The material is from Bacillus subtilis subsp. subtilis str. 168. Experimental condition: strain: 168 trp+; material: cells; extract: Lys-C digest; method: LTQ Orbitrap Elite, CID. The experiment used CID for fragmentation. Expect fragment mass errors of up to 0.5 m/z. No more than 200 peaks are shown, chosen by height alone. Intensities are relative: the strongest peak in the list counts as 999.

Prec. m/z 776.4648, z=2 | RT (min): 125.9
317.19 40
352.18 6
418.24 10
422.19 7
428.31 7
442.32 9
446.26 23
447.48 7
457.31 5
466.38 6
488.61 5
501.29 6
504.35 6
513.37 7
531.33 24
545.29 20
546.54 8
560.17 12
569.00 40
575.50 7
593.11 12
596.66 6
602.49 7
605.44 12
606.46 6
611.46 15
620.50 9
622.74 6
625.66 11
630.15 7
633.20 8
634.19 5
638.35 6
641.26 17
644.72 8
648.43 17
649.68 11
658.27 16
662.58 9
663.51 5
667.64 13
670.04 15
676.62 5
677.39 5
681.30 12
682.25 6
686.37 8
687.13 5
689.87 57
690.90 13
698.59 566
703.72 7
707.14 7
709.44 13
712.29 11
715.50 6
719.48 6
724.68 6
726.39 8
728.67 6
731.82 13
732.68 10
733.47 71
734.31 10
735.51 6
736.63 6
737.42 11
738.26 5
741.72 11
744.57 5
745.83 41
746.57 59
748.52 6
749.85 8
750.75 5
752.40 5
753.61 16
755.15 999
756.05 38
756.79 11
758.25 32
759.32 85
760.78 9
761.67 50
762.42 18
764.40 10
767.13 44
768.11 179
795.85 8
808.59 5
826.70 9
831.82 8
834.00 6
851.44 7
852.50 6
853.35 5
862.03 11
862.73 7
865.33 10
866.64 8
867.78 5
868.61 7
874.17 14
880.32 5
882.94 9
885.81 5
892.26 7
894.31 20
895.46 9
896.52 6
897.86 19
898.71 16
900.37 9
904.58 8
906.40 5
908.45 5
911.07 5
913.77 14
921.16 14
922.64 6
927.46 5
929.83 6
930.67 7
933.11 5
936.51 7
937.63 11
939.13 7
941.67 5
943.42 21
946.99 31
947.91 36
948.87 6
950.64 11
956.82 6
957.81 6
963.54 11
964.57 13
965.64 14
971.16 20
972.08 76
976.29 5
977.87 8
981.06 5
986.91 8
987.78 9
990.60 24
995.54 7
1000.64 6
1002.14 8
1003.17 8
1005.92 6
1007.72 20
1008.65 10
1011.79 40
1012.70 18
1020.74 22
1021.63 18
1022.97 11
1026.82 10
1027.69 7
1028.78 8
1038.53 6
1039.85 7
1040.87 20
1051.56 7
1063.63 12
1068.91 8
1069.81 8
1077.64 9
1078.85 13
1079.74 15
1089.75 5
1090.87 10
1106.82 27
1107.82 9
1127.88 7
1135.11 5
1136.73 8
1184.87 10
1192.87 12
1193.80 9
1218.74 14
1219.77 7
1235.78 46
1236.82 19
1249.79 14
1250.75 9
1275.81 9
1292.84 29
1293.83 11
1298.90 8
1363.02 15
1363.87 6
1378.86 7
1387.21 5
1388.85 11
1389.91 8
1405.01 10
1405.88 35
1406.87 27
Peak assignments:
317.19	y3
446.26	y4
698.59	y13++
1106.82	b10
1235.78	b11
1292.84	b12
1405.88	b13
990.60	b9-NH3
1107.82	b10 iso1
1236.82	b11 iso1
1293.83	b12 iso1
1406.87	b13 iso1
Candidates:
#1 (carb)-LPNGTIRVLVEGLK (0.90)
Monoisotopic mass: 1550.9144 Da; Explained intensity: 20%; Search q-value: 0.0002